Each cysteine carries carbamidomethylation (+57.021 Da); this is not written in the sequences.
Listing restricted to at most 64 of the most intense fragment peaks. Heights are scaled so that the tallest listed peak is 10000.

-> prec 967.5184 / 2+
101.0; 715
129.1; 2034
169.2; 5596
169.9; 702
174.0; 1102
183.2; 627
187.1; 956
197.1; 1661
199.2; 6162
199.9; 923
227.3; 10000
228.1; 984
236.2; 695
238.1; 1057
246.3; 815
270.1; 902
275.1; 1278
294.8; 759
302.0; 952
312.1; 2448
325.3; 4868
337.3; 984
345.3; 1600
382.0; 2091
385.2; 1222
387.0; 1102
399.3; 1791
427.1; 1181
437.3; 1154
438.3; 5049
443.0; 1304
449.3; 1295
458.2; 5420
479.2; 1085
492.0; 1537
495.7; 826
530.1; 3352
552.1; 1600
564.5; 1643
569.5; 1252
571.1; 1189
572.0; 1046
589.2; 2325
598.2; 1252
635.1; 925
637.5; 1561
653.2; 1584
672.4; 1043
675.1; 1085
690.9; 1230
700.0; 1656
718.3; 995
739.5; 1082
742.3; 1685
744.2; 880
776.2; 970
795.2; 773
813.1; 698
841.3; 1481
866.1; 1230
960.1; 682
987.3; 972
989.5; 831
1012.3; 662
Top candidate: IILPVQGPEPATEMPDVK, probability 0.90
PTMs: none | Calculated monoisotopic mass: 1933.0231 Da | Precursor error: -0.4 ppm | Share of listed intensity explained: 29% | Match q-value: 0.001 | Precursor neutral mass: 1933.022 Da
Annotation:
- y1-H2O, 129.1
- a2, 199.2
- b2, 227.3
- y2, 246.3
- b4, 437.3
- y4, 458.2
- y5, 589.2
- y13++, 700.0
- y6, 718.3
- y9, 987.3

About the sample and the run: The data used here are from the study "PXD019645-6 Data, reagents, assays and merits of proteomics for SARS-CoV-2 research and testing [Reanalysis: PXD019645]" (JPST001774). Digest: trypsin. Source instrument: Orbitrap Fusion Lumos. Fragment tolerance: 0.5 m/z.